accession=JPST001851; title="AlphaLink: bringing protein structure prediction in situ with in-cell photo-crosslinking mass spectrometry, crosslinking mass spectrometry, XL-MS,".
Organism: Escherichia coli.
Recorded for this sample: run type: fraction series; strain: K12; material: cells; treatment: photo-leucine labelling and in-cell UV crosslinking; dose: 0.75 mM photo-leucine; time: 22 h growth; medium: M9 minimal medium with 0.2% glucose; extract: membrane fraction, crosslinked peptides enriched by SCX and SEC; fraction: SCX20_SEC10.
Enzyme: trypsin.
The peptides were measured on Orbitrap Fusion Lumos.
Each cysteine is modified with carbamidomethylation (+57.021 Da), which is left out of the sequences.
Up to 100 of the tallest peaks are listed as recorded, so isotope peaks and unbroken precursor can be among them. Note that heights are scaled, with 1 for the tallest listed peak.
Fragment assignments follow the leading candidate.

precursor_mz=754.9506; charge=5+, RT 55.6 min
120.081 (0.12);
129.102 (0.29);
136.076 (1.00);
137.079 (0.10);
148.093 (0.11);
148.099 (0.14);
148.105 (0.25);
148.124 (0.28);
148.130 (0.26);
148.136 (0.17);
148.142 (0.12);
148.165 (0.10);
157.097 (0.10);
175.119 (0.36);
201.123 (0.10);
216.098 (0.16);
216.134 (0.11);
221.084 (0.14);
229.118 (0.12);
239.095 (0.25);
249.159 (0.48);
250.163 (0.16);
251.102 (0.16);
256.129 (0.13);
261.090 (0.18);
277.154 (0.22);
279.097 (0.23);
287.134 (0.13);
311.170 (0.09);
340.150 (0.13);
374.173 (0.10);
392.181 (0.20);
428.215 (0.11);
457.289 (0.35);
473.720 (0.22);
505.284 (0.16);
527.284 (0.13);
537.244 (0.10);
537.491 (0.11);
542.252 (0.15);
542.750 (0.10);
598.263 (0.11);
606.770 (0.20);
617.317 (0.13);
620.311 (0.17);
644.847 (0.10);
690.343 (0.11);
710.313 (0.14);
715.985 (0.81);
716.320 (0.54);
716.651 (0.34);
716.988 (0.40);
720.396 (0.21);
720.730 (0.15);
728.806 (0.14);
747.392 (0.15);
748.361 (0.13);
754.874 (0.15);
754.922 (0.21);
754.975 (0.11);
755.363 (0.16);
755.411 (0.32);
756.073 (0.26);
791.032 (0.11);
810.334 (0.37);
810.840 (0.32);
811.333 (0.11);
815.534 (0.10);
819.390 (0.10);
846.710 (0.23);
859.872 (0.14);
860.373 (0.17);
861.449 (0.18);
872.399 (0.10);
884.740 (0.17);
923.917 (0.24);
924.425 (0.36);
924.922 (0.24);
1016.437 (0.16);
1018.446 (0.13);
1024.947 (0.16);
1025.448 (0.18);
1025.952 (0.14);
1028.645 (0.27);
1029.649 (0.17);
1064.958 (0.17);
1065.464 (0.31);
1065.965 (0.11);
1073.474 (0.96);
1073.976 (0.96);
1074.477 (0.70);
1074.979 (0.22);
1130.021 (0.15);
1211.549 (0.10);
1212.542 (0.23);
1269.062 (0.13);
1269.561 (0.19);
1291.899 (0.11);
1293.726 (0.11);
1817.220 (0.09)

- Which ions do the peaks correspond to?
  136.076 is immonium Y; 1073.474 is y18(2+); 1073.976 is y18(2+) M+1; 715.985 is y18(3+); 1074.477 is y18(2+) M+2; 716.320 is y18(3+) M+1; 249.159 is a2; 716.988 is y18(3+) M+3; 810.334 is y13(2+); 175.119 is y1; 924.425 is y15(2+) M+1; 716.651 is y18(3+) M+2; 810.840 is y13(2+) M+1; 1065.464 is y18-NH3(2+) M+1; 923.917 is y15(2+); 924.922 is y15(2+) M+2; 279.097 is internal DY; 1212.542 is y10; 277.154 is b2; 1074.979 is y18(2+) M+3; 473.720 is y8(2+); 606.770 is y10(2+); 392.181 is internal LDY; 1269.561 is y21(2+) M+1; 861.449 is b9; 1025.448 is y17(2+) M+1; 261.090 is internal ME; 860.373 is y14(2+) M+1; 1064.958 is y18-NH3(2+); 1016.437 is y17-NH3(2+); 1024.947 is y17(2+); 216.098 is internal SQ; 505.284 is y4; 251.102 is internal DY-CO; 250.163 is a2 M+1; 1130.021 is y19(2+); 542.252 is y9(2+); 728.806 is y12(2+); 1025.952 is y17(2+) M+2; 859.872 is y14(2+); 1269.062 is y21(2+); 287.134 is internal SQA; 748.361 is b8; 527.284 is internal PSDKV; 229.118 is internal LD; 598.263 is y10-NH3(2+); 428.215 is internal PSDK; 1065.965 is y18-NH3(2+) M+2; 690.343 is internal PSDKVY; 1211.549 is y20(2+); 201.123 is internal LS; 137.079 is immonium Y M+1; 374.173 is internal LME; 542.750 is y9(2+) M+1

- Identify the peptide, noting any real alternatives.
  YLSQAGAGLMELDYLPSDKVYEDEHPNDDSSRR
Certainty: 99%

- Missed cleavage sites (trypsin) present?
  Yes, 2; the enzyme did not cut after K19 and R32.

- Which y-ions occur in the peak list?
  y1, y4, y8, y9, y10, y12, y13, y14, y15, y17, y18, y19, y20 and y21.